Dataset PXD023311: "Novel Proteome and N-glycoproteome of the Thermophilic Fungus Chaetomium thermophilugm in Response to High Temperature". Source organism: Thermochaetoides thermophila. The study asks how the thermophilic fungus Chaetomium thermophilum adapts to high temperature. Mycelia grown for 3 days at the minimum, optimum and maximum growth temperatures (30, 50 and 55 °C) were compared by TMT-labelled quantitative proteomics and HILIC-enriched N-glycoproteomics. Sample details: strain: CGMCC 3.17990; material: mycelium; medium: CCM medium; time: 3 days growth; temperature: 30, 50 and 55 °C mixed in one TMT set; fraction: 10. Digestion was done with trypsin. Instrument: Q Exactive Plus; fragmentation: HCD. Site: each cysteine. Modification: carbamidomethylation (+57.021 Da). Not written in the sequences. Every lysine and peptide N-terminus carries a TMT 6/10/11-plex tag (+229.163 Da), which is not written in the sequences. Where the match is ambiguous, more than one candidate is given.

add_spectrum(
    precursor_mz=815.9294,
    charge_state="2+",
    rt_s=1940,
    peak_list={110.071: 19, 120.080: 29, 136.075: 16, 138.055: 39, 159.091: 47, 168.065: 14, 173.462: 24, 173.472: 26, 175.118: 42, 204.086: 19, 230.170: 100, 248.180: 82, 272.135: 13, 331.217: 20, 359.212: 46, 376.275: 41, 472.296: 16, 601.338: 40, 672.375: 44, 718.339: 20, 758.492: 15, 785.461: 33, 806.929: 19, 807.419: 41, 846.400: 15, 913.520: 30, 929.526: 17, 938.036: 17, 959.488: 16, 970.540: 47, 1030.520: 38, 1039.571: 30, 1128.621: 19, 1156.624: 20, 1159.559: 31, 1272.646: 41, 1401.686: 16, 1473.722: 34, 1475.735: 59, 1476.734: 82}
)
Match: ELEALQGWWNR
Reliability: confident
Alternatives: none in contention
Modified residues: only the fixed ones
Theoretical neutral mass: 1629.8466 Da
Share of listed intensity explained: 56%
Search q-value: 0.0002
Species: Chaetomium thermophilum
Neutral mass: 1629.844 Da
Annotation: 159.091 [immonium W]; 175.118 [y1]; 230.170 [tag ion]; 272.135 [y2-NH3]; 331.217 [a1]; 359.212 [b1]; 472.296 [b2]; 601.338 [b3]; 672.375 [b4]; 718.339 [y5]; 785.461 [b5]; 806.929 [precursor-H2O^2]; 807.419 [precursor-NH3^2]; 846.400 [y6]; 913.520 [b6]; 959.488 [y7]; 970.540 [b7]; 1030.520 [y8]; 1128.621 [a8]; 1156.624 [b8]; 1159.559 [y9]; 1272.646 [y10]